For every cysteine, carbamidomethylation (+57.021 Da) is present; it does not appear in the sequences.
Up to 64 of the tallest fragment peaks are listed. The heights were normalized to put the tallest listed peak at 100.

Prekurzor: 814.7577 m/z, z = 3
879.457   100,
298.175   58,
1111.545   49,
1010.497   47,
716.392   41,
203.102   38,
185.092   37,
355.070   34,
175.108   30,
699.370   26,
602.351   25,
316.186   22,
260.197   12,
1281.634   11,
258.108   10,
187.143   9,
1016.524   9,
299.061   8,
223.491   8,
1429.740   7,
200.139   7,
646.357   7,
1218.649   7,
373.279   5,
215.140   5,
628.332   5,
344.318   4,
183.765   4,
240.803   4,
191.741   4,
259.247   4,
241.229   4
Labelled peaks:
* 260.197 = y2
* 373.279 = y3
* 187.143 = y3++
* 602.351 = y6
* 716.392 = y7
* 879.457 = y8
* 1010.497 = y9
* 1111.545 = y10
* 1281.634 = y12
* 203.102 = b2
* 316.186 = b3
* 1218.649 = b12
* 699.370 = y7-NH3
* 185.092 = b2-H2O
* 298.175 = b3-H2O
* 175.108 = a2
* 200.139 = internal AK
* 215.140 = internal TI
* 258.108 = internal AGE
Likeliest peptide: TTIAGELAKEFGLTMYNGGDILK (0.99)
Mass error: +0.0 ppm
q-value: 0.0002
From protein: Putative cytidylate kinase (NVIE_013860, A0A060HK11)
Position in protein: 21-43
Observed mass: 2441.251 Da
Stretches of unproven order: A4-F11, G18-D20, L22-K23

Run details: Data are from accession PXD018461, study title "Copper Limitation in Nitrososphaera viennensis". Derived from Nitrososphaera viennensis EN76. Sample conditions: strain: EN76; material: cells; treatment: copper limitation (TETA chelator); time: 13 days; extract: TRIzol protein extract. Protease: trypsin. Mass spectrometer: Q Exactive Plus. The software merged each recognised isotope cluster into one peak at charge 1.